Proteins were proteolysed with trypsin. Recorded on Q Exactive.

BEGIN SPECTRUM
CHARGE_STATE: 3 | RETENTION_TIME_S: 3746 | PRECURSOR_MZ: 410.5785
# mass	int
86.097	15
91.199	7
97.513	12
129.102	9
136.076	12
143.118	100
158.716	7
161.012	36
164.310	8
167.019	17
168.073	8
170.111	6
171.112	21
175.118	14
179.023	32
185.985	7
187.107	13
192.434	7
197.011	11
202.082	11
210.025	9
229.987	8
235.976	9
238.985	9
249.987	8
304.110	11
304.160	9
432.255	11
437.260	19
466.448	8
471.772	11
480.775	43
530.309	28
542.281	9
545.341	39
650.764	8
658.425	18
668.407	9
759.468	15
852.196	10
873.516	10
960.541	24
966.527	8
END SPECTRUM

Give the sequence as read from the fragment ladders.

The precursor is at m/z 410.5785, its charge is 3+, and its neutral mass is 1228.714 Da.

The y series goes from the C-terminus, and its starting value is water plus a proton (19.018):
y1 175.118: +156.100 = R
y2 304.160: +129.042 = E
y3 432.255: +128.095 = K
y4 545.341: +113.086 = L/I
y5 658.425: +113.084 = L/I
y6 759.468: +101.043 = T
y7 873.516: +114.048 = N
y8 960.541: +87.025 = S
From the final y ion to the full peptide (MH+): 269.18 = a gap, perhaps L/I + R

So far the sequence reads {269.18}SNTLLKER, with masses in place of the unread parts. Leu and Ile weigh the same, so both are written L.

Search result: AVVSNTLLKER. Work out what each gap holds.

The gap of 269.18 is AVV, calculated 269.174.
The peptide's calculated mass is 1228.714 Da.

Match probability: 0.99
Peak identities:
86.10: imm. L/I
143.12: a(2)
171.11: b(2)
175.12: y(1)
187.11: internal VS
202.08: internal SN
304.16: y(2)
432.26: y(3)
437.26: y(7)²⁺
471.77: y(8)-H2O²⁺
480.78: y(8)²⁺
530.31: y(9)²⁺
545.34: y(4)
658.43: y(5)
759.47: y(6)
873.52: y(7)
960.54: y(8)